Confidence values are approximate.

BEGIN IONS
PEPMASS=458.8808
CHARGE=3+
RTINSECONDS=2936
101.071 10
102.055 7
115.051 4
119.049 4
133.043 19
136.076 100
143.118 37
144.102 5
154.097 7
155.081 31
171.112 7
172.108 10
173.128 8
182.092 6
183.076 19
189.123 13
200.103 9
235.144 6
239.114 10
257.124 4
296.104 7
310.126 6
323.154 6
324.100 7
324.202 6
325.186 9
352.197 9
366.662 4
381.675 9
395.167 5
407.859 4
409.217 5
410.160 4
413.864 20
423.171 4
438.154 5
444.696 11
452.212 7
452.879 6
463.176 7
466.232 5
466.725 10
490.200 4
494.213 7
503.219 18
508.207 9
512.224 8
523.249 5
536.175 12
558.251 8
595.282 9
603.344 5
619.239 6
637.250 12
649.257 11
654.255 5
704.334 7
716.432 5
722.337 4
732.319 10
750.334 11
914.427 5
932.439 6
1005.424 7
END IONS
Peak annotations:
- 189.123: y2 +VA
- 1005.424: y9
- 200.103: b2 +QA
- 257.124: b3 +G
- 637.250: b7
- 750.334: b8 +I
- 171.112: y2-H2O
- 182.092: b2-H2O
- 183.076: b2-NH3
- 239.114: b3-H2O
- 352.197: b4-H2O
- 409.217: b5-H2O
- 619.239: b7-H2O
- 732.319: b8-H2O
- 101.071: a1
- 172.108: a2
- 722.337: a8
- 452.879: prec-H2O+++
- 115.051: internal GG
- 296.104: internal C[Carbamidomethyl]Y-CO
- 324.100: internal C[Carbamidomethyl]Y
- 423.171: internal C[Carbamidomethyl]YV
- 133.043: Imm-C(cam)
- 136.076: Imm-Y
Plausible peptides: {"QAGLGGEIIC[Carbamidomethyl]YVA, carrying an aluminium ion in place of three protons (+23.958 Da) at an undetermined site": "45%", "QAGLGGEILC[Carbamidomethyl]YVA with an aluminium ion in place of three protons (+23.958 Da); the site is not settled": "45%"}
The sequence fits with Ile and with Leu.

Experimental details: Recorded for this sample: method: data-dependent acquisition. Protease for the digest: trypsin. Frag. method: HCD.